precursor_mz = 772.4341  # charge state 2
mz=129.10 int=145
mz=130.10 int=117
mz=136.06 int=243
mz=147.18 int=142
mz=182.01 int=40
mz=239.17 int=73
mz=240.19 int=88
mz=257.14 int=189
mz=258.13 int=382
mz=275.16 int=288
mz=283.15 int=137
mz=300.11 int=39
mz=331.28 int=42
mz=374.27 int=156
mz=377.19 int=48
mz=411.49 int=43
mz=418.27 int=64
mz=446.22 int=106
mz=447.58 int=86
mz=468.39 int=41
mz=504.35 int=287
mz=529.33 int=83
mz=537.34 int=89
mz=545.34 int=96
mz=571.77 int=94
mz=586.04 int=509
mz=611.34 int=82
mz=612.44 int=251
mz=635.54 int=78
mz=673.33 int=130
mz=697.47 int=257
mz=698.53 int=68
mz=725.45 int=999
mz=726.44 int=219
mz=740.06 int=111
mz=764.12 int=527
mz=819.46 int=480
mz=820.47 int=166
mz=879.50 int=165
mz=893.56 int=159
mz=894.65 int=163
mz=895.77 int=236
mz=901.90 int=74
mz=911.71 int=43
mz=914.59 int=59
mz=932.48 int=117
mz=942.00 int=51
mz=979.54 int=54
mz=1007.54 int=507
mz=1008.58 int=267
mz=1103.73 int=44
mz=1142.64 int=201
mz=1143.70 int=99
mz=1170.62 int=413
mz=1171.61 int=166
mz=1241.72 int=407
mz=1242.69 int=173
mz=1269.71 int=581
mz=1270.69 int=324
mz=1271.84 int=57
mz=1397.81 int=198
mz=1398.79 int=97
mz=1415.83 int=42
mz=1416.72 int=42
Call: VGREGIIPANYVQK (secure)
Precursor mass error: +1.2 ppm
Matched intensity: 72%
Stretches of unproven order: V1-I6, P8-A9
What each peak is: 129.10 [a2 or y1-18], 136.06 [imm Y], 147.18 [y1], 257.14 [y2-18], 258.13 [y2-17], 275.16 [y2], 374.27 [y3], 504.35 [b10(2+)], 537.34 [y4], 586.04 [b11(2+)], 612.44 [b6], 635.54 [b12(2+)], 697.47 [a7], 725.45 [b7], 726.44 [b7 isotope], 819.46 [y7], 820.47 [y7 isotope], 893.56 [b9], 914.59 [y8-18], 932.48 [y8], 979.54 [a10], 1007.54 [b10], 1008.58 [b10 isotope], 1142.64 [a11], 1170.62 [b11], 1171.61 [b11 isotope], 1241.72 [a12], 1269.71 [b12], 1270.69 [b12 isotope], 1397.81 [b13], 1398.79 [b13 isotope]

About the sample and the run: The sample was taken from Homo sapiens. Sample details: strain: HEK293T; material: cells; extract: GFP-Trap immunoprecipitate, on-bead tryptic digest. The peptides result from digestion with trypsin. Setup: Orbitrap Fusion, HCD. Fragment masses are of low resolution, good to about 0.5 m/z.